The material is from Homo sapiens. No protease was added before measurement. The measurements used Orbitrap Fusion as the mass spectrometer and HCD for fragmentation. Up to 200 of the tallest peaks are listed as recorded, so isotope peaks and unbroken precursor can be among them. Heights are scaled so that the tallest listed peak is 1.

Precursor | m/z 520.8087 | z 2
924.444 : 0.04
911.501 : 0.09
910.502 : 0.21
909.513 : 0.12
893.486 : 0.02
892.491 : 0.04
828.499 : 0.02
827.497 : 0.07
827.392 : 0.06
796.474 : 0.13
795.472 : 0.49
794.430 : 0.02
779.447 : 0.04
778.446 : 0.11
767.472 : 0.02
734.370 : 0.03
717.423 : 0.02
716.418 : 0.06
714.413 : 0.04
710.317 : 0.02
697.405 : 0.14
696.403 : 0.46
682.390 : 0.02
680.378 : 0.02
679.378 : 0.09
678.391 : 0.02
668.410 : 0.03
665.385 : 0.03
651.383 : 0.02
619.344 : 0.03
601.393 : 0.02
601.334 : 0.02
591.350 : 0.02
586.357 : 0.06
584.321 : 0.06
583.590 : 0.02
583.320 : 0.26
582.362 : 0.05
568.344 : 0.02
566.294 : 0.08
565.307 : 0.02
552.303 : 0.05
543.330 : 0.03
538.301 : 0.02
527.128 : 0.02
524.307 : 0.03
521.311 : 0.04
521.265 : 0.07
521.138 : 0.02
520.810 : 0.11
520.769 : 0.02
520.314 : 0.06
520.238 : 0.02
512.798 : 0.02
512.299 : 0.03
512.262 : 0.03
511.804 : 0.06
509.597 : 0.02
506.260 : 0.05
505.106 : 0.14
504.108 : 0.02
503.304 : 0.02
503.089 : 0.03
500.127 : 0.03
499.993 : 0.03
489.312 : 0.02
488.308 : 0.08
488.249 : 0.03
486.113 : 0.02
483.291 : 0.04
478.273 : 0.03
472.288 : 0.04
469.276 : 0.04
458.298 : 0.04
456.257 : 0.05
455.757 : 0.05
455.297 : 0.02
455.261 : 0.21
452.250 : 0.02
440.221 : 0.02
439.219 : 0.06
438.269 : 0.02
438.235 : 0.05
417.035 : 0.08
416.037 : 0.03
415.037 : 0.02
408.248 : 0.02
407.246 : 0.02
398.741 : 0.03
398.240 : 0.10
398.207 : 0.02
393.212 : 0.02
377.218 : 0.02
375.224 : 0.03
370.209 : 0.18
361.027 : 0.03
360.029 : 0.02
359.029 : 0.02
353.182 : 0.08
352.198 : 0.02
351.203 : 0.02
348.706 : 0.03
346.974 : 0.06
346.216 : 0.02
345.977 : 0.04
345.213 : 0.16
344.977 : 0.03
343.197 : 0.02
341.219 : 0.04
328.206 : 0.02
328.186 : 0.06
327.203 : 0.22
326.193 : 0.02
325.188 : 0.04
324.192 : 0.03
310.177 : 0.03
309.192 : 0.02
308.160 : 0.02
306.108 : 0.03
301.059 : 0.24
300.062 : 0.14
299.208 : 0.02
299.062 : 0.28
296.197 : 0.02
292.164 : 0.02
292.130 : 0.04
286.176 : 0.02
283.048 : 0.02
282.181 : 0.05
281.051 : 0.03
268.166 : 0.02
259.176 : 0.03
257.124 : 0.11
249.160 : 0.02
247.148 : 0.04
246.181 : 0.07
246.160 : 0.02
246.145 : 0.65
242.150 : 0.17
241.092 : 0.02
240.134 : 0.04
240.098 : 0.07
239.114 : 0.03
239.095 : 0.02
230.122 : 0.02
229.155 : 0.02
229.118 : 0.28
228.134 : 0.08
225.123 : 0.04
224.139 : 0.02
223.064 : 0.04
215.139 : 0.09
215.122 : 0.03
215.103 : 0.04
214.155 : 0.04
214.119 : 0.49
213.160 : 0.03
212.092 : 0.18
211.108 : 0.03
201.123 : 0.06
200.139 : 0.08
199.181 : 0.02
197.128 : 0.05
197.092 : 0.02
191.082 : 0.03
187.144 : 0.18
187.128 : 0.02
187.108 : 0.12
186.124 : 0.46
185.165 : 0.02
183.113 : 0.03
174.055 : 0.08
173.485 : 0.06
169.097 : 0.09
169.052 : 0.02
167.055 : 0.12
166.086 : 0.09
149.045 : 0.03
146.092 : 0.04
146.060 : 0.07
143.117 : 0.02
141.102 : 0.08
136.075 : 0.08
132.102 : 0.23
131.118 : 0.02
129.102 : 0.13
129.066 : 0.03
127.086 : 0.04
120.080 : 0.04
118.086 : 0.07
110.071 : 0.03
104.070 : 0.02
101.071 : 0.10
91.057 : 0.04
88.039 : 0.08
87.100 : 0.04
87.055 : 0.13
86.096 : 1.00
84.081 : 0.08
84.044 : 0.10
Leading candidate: NVLQQIVNL (99%)
Mods: none
Chemical formula: C46H81N13O14
Explained intensity: 55%
Backbone bonds with an ion: 7 of 8
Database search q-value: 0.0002
Protein: Protein ENL (MLLT1, Q03111)
Protein positions: 513-521
Protein's organism: Homo sapiens
Order not shown by the fragments: N1-V2
Matched peaks: imm L/I (86.096); y(2) (246.145); b(2) (214.119); b(7) (795.472); b(6) (696.403); a(2) (186.124); y(2)-NH3 (229.118); b(5) (583.320); y(1) (132.102); b(3) (327.203); b(4) (455.261); int(LQQ) (370.209); int(LQ) (242.150); y(3) (345.213); b(6) 13C (697.405); b(7) 13C (796.474); a(1) (87.055); b(8) (909.513); p²⁺ (520.810); int(QQ) (257.124); b(7)-NH3 (778.446); imm Q (101.071); imm Q-NH3 (84.044); b(6)-NH3 (679.378); b(5)-NH3 (566.294); y(2)-H2O (228.134); y(7) (827.497); b(5) 13C (584.321); p-H2O²⁺ (511.804); y(5) (586.357); y(3)-NH3 (328.186); b(4)-NH3 (438.235); imm L/I 13C (87.100); y(6) (714.413); p²⁺ 13C (521.311); y(2) 13C (247.148); y(4) (458.298); int(LQQI) (483.291); int(VLQ) (341.219); b(8)-NH3 (892.491); int(VLQQ) (469.276); int(LQ-CO) (214.155); b(7)-NH3 13C (779.447); a(6) (668.410); b(2) 13C (215.122); int(VL) (213.160); p-NH3²⁺ (512.299); b(3)-NH3 (310.177); b(5)-H2O (565.307); a(7) (767.472); a(3) (299.208); p-NH3²⁺ 13C (512.798); b(6)-NH3 13C (680.378); int(VL-CO) (185.165); b(3)-H2O (309.192); b(6)-H2O (678.391); b(3) 13C (328.206); y(2)-NH3 13C (230.122); a(2) 13C (187.128); y(7) 13C (828.499); y(3) 13C (346.216); b(2)-NH3 (197.092)